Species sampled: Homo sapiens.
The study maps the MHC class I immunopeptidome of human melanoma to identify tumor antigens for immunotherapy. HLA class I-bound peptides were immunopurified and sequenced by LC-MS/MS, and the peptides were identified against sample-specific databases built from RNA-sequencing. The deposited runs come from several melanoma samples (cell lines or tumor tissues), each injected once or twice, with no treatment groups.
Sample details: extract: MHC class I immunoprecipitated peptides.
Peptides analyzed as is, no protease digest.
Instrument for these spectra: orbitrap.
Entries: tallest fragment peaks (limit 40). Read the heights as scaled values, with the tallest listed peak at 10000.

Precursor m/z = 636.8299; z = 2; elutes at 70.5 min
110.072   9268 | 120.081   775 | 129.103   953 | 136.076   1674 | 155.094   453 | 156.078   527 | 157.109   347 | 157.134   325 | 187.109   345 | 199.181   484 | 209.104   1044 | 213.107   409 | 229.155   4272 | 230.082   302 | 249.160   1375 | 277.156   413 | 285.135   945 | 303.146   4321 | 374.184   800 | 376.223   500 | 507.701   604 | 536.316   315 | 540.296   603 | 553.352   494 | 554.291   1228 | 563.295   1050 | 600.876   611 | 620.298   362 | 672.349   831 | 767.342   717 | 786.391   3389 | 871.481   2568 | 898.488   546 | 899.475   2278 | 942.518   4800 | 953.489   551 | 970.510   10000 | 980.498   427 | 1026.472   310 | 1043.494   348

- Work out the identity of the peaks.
  - y_2 +HF, 303.146
- y_3 +A, 374.184
- b_5, 672.349
- b_6 +N, 786.391
- b_7 +I, 899.475
- b_8 +A, 970.510
- b_9^2 +H, 554.291
- y_2-H2O, 285.135
- b_8-NH3, 953.489
- a_7, 871.481
- a_8, 942.518
- int AH, 209.104
- imm. H, 110.072
- imm. F, 120.081

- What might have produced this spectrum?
  RWLSENIAHF (confidence 99%)

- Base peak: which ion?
  m/z 970.510 corresponds to b_8, i.e. the first 8 residues (RWLSENIA), charge 1+.

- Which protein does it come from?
  Neuroligin-2 (NLGN2, Q8NFZ4), residues 243 to 252.

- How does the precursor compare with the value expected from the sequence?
  We calculate m/z 636.8278, so the error is +3.3 ppm.